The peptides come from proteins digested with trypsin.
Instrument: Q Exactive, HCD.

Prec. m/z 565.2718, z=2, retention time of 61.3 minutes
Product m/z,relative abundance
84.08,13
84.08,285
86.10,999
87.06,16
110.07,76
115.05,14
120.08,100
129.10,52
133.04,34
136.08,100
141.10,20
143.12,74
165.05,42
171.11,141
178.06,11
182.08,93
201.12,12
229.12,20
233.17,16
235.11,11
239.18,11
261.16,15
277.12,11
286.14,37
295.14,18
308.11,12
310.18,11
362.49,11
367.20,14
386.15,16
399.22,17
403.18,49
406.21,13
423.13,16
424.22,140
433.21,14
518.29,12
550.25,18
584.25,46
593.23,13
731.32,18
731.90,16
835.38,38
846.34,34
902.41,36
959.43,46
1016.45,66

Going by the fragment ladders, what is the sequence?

With a charge of 2+, the precursor at m/z 565.2718 amounts to 1128.529 Da as a neutral molecule.

y-ion ladder, read starting at the C-terminus, from H2O plus a proton (19.018):
y1 182.08: +163.06 = Y
y 424.22: +242.14 = possibly E + L/I, or K + N
y 584.25: +160.03 = C(+57.02)
y 731.32: +147.07 = F
y 846.34: +115.02 = D
y 959.43: +113.09 = L/I
y 1016.45: +57.02 = G
The whole peptide (MH+) lies 113.09 above the last y ion, matching L/I

For the b series, read from the N-terminus and start from a proton (1.007):
b2 171.11: +170.10 = possibly A + V, or G + L/I
b4 399.22: +228.11 = possibly D + L/I, or E + V, or M + P

From these steps alone: LGLDFC[Carbamidomethyl]<gap 242.14>Y. L stands for leucine or isoleucine, which have the same mass.

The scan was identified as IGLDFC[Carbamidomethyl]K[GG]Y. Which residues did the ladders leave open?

K[GG] accounts for the 242.14 gap (calc. 242.138).
The whole peptide comes to 1128.527 Da, against 1128.529 measured.

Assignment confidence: very strong, 99%
Matched peaks:
86.10  imm. L/I
120.08  imm. F
133.04  imm. C(cam)
136.08  imm. Y
143.12  a2
171.11  b2
182.08  y1
201.12  LD-CO internal
229.12  LD internal
286.14  GLD internal
308.11  FC[Carbamidomethyl] internal
399.22  b4
403.18  C[Carbamidomethyl]K[GG] internal
406.21  y2-H2O
423.13  DFC[Carbamidomethyl] internal
424.22  y2
433.21  GLDF internal
550.25  FC[Carbamidomethyl]K[GG] internal
584.25  y3
731.32  y4
846.34  y5
959.43  y6
1016.45  y7